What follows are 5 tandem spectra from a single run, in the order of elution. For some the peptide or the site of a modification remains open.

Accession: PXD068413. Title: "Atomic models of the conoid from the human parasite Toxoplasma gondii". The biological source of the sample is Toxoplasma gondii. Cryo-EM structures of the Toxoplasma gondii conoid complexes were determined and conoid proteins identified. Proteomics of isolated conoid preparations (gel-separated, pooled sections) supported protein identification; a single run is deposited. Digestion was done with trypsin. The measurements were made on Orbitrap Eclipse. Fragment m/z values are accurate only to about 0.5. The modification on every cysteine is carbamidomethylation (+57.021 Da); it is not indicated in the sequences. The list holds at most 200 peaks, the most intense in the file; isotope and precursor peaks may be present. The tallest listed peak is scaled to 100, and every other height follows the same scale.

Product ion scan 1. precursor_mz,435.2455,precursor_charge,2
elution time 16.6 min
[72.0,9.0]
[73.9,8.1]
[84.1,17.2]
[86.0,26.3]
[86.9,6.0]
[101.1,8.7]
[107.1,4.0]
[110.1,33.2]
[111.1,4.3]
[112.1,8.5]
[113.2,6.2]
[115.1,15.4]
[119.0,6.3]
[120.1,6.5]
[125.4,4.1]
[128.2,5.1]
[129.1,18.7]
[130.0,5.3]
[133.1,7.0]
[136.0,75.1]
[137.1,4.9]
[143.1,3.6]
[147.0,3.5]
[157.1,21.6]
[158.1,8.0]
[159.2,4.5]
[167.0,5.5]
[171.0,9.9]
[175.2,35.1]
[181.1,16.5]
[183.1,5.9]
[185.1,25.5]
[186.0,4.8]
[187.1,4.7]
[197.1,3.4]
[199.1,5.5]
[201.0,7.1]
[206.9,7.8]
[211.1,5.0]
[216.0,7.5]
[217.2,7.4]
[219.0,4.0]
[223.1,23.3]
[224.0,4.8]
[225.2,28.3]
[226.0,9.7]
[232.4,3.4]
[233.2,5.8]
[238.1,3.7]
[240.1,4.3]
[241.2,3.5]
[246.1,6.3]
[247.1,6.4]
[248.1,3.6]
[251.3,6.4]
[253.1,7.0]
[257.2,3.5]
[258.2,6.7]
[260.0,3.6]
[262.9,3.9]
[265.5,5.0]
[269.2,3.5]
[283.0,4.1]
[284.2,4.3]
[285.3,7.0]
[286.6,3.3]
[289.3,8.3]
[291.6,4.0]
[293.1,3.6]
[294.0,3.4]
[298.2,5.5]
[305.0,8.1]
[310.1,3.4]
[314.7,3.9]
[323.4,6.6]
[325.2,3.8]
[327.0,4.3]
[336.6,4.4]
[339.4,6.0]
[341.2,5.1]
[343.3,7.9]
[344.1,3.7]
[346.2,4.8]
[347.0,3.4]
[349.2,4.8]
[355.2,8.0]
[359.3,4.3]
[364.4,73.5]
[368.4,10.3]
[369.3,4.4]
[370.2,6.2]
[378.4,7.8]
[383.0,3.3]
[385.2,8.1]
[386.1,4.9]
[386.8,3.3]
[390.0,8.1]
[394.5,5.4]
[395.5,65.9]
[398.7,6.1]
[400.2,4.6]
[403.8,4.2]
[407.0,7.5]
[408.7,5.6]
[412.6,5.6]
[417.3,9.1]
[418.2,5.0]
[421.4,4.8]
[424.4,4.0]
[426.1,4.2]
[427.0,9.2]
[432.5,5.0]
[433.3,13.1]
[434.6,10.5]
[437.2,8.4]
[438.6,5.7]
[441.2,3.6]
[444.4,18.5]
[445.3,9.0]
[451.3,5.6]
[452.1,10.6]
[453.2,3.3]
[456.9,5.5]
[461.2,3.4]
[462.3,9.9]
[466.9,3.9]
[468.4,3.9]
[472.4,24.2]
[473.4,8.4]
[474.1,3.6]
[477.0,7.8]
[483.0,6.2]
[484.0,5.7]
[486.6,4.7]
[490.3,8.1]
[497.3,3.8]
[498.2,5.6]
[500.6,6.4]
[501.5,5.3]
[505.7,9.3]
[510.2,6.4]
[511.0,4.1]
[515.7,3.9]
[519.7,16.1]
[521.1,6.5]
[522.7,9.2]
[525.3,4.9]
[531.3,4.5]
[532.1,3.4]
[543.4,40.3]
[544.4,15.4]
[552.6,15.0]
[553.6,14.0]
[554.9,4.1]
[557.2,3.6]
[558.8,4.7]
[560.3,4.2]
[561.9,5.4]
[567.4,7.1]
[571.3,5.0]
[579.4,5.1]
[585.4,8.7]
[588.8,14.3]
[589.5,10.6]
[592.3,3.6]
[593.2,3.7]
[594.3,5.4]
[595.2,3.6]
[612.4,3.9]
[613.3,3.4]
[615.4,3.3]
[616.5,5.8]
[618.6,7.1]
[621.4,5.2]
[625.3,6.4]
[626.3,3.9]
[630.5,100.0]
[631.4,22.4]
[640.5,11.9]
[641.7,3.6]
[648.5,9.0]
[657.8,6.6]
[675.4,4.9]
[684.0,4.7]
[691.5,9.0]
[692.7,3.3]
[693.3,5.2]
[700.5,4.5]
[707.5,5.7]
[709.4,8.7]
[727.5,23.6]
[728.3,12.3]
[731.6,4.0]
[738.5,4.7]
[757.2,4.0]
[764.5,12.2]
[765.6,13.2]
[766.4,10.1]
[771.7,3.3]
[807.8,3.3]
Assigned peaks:
| m/z | ion |
|---|---|
| 86.0 | immonium L/I |
| 115.1 | a2 |
| 157.1 | y1-H2O |
| 175.2 | y1 |
| 364.4 | y7 2+ |
| 385.2 | y3 |
| 472.4 | y4 |
| 473.4 | y4 isotope |
| 543.4 | y5 |
| 544.4 | y5 isotope |
| 630.5 | y6 |
| 631.4 | y6 isotope |
| 727.5 | y7 |
| 728.3 | y7 isotope |
Top hit: AAPSASPLR (confidence 0.95)
Explained intensity: 24% | Backbone bonds with an ion: 6 of 8 | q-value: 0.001

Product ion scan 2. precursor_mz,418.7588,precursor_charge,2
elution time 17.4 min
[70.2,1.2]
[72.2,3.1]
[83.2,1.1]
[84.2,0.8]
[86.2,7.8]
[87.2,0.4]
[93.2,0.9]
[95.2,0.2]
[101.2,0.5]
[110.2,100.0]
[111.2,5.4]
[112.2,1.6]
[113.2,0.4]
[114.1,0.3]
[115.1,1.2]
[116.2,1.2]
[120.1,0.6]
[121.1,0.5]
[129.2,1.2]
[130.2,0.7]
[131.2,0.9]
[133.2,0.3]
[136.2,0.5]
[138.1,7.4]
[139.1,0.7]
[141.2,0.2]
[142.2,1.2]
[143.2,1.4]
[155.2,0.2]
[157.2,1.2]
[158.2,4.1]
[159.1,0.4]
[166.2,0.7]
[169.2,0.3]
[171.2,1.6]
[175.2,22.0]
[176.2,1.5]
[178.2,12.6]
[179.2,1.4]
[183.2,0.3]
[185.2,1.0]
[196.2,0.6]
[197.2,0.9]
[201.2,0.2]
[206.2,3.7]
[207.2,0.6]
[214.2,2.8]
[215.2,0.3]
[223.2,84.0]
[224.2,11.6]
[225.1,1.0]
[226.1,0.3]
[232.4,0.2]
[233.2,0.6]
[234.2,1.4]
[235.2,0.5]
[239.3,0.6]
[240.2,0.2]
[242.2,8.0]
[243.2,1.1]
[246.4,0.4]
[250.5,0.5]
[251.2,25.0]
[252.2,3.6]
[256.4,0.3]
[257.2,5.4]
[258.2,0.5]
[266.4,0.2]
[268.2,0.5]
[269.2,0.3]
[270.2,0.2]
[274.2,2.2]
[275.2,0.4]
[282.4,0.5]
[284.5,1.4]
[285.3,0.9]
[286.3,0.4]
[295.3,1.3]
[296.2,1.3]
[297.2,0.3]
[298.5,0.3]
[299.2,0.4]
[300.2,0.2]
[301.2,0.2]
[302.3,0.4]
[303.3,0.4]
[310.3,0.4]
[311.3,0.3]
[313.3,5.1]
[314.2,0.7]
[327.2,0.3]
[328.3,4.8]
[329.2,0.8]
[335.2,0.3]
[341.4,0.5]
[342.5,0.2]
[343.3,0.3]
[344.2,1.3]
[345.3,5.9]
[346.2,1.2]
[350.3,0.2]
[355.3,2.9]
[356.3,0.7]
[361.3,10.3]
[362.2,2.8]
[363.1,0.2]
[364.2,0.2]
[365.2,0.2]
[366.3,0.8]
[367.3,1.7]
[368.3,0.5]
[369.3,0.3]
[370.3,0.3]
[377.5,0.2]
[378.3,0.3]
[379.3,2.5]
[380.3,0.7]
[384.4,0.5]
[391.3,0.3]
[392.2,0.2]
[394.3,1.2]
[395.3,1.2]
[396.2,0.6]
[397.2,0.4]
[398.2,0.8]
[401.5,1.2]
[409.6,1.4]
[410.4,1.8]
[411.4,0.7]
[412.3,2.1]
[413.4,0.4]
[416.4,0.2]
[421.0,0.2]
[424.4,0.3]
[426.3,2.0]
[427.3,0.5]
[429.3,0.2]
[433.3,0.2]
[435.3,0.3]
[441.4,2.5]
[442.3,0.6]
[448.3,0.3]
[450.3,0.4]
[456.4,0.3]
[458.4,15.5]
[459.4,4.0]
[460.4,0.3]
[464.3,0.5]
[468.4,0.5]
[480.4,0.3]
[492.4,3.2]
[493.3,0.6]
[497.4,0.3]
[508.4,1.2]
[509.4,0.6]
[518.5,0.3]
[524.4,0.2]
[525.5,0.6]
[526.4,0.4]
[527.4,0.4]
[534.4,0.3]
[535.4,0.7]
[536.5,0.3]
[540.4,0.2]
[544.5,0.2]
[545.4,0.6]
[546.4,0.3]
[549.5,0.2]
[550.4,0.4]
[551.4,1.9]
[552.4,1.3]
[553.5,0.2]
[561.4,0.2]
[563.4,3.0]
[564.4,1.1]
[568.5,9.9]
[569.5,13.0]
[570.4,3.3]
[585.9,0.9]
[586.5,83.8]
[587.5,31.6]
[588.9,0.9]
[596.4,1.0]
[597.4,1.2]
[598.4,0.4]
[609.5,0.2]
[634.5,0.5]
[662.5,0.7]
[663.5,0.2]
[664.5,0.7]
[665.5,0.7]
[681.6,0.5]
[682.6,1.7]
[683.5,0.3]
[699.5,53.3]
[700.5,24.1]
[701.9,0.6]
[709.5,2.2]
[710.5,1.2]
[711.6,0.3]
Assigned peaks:
| m/z | ion |
|---|---|
| 72.2 | immonium V |
| 86.2 | immonium L/I |
| 158.2 | y1-NH3 |
| 175.2 | y1 |
| 223.2 | a2 |
| 251.2 | b2 |
| 257.2 | y2-NH3 |
| 274.2 | y2 |
| 328.3 | y3-NH3 |
| 345.3 | y3 |
| 361.3 | b3-H2O |
| 379.3 | b3 |
| 380.3 | b3 isotope |
| 441.4 | y4-NH3 |
| 442.3 | y4-NH3 isotope |
| 458.4 | y4 |
| 459.4 | y4 isotope |
| 492.4 | b4 |
| 493.3 | b4 isotope |
| 563.4 | b5 |
| 564.4 | b5 isotope |
| 568.5 | y5-H2O |
| 569.5 | y5-NH3 |
| 570.4 | y5-NH3 isotope |
| 586.5 | y5 |
| 587.5 | y5 isotope |
| 699.5 | y6 |
| 700.5 | y6 isotope |
Top hit: HIQLAVR (confidence 0.80); else HLQLAVR (confidence 0.10)

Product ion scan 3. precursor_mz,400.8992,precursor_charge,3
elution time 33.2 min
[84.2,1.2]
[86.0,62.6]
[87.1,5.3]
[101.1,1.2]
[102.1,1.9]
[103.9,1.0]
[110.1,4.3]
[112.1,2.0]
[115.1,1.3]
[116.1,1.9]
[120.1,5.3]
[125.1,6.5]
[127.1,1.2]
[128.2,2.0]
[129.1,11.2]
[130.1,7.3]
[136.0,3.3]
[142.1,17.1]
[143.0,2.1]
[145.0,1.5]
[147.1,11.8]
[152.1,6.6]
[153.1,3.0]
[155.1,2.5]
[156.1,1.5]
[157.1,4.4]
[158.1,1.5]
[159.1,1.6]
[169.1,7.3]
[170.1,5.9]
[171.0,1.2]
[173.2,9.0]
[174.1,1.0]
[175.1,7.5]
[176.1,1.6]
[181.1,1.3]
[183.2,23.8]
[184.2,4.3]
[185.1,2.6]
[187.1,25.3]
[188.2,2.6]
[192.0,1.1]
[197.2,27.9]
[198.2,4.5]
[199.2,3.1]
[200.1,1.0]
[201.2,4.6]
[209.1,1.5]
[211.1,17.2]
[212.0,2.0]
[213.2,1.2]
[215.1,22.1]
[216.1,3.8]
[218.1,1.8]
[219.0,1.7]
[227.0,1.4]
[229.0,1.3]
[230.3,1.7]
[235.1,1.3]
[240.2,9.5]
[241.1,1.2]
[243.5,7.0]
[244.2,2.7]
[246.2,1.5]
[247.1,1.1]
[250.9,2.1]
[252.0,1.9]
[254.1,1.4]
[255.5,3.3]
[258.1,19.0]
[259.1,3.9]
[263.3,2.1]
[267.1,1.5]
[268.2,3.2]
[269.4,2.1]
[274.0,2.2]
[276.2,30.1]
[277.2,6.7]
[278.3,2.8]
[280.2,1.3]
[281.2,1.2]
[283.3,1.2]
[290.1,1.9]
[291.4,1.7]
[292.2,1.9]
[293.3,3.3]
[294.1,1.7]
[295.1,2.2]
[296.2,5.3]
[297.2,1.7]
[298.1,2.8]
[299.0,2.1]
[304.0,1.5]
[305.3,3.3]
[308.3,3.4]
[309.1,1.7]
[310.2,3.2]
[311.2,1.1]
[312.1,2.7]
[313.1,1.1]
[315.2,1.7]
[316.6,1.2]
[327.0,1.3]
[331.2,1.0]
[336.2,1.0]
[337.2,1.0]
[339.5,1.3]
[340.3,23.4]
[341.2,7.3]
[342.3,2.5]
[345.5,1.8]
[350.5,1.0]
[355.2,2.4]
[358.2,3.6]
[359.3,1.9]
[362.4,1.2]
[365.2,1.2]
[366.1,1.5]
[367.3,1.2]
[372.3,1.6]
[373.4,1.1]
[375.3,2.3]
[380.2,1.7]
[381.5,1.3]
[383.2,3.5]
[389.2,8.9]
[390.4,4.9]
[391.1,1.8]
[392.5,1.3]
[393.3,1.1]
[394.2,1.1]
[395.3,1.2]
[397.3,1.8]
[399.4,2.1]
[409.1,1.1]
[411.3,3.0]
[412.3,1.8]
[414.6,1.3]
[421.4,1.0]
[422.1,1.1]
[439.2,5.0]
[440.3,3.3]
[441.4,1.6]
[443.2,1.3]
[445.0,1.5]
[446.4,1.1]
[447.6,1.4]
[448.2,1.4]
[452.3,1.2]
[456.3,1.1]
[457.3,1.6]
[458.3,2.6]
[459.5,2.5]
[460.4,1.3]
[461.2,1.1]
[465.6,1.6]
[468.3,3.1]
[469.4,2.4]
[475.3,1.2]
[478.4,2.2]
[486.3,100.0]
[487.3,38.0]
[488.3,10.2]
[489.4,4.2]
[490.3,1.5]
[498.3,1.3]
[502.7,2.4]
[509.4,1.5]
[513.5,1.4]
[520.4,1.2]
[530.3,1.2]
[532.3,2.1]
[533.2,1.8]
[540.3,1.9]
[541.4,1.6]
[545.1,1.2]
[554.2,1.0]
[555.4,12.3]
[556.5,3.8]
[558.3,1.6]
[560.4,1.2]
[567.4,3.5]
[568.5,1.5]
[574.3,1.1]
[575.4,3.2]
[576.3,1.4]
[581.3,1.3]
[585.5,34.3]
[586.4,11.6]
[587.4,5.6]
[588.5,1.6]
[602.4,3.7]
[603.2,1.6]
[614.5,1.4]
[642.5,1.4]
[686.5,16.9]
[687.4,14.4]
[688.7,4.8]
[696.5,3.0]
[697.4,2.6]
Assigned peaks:
| m/z | ion |
|---|---|
| 86.0 | immonium L/I |
| 129.1 | y1-H2O |
| 147.1 | y1 |
| 187.1 | a2 |
| 197.2 | b2-H2O |
| 215.1 | b2 |
| 258.1 | y2-H2O |
| 276.2 | y2 |
| 296.2 | b3-H2O |
| 389.2 | y3 |
| 411.3 | b4-H2O |
| 486.3 | b5 |
| 487.3 | b5 isotope |
| 602.4 | y5 |
| 603.2 | y5 isotope |
Top hit: TLVDGLVNIEK (confidence 0.90)
Explained intensity: 38% | Backbone bonds with an ion: 6 of 10

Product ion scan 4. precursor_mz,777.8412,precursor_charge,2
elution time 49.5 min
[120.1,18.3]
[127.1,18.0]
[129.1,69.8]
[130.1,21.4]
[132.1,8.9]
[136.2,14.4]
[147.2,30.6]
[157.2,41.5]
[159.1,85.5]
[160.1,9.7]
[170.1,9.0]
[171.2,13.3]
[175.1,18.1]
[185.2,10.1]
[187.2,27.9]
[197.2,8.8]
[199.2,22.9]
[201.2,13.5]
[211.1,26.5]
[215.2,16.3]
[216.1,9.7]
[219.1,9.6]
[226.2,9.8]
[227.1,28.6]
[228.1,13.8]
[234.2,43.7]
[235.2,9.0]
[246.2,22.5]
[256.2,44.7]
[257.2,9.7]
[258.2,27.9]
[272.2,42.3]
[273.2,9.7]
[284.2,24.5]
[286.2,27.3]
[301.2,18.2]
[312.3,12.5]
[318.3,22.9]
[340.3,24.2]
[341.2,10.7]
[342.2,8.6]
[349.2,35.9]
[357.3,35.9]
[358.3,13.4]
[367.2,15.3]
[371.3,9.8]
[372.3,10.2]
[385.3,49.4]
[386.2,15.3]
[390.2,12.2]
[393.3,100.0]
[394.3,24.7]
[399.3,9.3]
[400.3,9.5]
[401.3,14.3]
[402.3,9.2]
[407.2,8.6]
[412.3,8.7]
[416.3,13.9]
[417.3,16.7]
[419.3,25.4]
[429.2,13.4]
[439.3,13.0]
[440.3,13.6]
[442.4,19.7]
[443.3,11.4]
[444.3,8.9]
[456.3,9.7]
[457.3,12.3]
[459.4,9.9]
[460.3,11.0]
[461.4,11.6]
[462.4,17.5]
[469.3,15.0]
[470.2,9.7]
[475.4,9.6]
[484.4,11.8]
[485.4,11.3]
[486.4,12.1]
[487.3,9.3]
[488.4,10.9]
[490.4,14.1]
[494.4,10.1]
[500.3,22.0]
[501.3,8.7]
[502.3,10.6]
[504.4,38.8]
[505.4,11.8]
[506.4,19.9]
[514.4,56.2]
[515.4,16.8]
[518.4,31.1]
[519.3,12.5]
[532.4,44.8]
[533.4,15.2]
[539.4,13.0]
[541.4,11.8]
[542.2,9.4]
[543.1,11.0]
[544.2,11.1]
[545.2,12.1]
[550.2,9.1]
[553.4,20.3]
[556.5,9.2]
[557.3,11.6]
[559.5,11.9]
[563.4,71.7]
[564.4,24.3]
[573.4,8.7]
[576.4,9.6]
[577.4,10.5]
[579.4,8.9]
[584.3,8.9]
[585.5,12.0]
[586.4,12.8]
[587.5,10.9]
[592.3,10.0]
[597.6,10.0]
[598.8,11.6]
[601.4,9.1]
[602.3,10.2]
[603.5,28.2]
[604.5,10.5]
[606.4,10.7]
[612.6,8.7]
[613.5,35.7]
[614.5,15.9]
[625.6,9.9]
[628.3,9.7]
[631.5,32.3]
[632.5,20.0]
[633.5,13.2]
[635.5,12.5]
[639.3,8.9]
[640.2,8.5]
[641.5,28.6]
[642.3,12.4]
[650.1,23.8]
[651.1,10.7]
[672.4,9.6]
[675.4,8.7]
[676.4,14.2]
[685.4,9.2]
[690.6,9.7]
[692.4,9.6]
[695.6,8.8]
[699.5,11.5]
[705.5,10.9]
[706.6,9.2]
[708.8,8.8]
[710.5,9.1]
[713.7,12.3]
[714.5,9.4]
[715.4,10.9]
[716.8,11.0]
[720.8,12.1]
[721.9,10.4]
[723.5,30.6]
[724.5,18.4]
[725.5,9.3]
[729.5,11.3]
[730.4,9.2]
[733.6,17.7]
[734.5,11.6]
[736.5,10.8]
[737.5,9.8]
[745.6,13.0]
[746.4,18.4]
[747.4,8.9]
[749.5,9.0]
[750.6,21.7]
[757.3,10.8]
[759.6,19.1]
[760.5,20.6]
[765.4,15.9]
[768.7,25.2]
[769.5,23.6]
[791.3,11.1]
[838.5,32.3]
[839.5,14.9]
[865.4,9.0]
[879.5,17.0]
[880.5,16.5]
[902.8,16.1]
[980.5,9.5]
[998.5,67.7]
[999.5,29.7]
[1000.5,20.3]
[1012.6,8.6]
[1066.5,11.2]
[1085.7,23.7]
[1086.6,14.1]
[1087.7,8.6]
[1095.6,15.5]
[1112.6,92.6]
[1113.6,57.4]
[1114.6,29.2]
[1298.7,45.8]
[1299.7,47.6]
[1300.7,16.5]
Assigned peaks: none
Top hit: unassigned

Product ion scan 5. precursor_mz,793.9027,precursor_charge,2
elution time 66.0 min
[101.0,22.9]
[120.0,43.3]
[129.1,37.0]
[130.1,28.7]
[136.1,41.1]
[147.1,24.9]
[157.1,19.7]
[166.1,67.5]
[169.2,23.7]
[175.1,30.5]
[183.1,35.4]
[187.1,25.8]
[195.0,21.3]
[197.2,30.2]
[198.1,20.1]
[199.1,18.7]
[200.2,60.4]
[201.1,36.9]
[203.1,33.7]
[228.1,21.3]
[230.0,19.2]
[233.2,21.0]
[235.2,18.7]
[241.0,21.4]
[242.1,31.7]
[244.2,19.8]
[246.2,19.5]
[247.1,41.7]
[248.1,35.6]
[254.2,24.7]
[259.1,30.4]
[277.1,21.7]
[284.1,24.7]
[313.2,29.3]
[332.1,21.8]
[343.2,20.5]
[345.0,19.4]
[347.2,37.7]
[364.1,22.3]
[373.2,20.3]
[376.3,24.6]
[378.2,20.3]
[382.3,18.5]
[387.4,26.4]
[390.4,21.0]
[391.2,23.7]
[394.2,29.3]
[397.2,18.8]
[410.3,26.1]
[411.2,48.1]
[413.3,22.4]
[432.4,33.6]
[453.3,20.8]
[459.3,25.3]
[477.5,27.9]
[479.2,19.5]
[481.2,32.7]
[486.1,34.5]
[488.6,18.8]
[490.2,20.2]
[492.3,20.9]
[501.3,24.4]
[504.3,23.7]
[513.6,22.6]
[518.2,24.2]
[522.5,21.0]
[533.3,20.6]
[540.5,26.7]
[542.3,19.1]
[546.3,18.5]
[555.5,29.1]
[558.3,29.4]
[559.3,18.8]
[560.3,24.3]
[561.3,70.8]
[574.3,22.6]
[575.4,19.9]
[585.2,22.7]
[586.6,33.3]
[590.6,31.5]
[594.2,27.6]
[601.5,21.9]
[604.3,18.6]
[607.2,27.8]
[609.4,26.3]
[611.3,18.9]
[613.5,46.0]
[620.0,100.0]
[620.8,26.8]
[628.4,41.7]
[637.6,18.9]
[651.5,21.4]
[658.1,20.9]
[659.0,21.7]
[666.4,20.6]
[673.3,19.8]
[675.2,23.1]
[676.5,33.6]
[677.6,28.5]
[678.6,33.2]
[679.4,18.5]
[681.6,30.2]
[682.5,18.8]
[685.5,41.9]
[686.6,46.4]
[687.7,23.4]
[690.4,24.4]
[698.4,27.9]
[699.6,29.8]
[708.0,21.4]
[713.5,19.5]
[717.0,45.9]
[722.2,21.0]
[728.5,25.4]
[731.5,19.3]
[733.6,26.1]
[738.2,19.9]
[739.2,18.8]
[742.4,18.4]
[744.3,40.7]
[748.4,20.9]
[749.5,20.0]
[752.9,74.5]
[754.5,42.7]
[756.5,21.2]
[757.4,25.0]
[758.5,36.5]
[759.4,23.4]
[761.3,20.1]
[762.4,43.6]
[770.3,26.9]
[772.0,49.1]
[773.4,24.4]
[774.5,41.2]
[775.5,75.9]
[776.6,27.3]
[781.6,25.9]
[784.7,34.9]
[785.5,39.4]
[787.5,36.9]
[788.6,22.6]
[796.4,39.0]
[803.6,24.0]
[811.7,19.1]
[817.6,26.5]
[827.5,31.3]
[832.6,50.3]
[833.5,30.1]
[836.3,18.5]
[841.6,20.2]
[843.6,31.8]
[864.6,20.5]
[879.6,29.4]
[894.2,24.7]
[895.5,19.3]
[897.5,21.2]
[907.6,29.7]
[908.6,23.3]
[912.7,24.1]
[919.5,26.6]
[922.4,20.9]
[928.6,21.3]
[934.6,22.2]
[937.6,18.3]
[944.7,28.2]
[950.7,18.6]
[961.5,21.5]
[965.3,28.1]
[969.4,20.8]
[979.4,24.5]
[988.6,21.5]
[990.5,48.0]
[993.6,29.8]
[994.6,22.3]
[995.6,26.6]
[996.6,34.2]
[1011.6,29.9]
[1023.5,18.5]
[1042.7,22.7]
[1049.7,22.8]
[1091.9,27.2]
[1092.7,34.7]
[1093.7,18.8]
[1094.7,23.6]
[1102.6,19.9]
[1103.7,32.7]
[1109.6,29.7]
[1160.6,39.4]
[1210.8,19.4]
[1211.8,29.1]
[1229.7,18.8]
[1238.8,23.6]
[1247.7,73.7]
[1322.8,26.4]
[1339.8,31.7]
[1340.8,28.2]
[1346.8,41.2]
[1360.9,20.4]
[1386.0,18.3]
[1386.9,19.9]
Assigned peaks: none
Top hit: unassigned